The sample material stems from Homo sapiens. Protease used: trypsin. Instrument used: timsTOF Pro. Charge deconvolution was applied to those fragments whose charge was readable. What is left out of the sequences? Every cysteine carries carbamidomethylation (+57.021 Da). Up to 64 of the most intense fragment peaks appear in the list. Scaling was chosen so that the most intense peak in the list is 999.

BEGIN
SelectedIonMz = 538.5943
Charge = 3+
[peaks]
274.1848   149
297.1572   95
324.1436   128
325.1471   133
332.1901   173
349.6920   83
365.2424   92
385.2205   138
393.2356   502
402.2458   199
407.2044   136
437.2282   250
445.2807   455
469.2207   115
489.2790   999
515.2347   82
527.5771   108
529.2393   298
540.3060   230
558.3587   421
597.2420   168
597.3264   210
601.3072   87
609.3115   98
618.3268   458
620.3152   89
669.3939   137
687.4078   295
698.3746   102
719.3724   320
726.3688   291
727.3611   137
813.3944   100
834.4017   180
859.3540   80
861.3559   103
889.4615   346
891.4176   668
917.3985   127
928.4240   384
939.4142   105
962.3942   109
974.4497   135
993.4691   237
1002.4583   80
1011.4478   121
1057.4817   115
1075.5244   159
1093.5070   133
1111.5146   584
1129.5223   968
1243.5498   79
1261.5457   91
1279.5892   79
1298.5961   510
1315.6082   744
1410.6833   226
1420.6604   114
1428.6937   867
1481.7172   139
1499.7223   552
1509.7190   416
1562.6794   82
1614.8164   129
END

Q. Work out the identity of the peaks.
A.
274.18  y2
324.14  int WH
385.22  y3-NH3
402.25  y3
437.23  int LWH
489.28  y4
618.33  y5
719.37  y6
834.40  y7
891.42  y8
974.45  y9-H2O
1111.51  y10-H2O
1129.52  y10
1298.60  y11-NH3
1315.61  y11
1410.68  y12-H2O
1428.69  y12
1481.72  y13-H2O
1499.72  y13

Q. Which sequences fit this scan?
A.
* NALWHTGDTESQVR (prob. 99%)

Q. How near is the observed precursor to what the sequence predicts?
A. The theoretical m/z is 538.5937, which gives an error of +1.0 ppm.

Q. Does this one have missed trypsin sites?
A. No, none.

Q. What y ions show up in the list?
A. y2, y3, y4, y5, y6, y7, y8, y10, y11, y12 and y13.

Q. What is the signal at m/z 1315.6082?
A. m/z 1315.6082 is due to y11, that is, the last 11 residues (WHTGDTESQVR), charge 1+.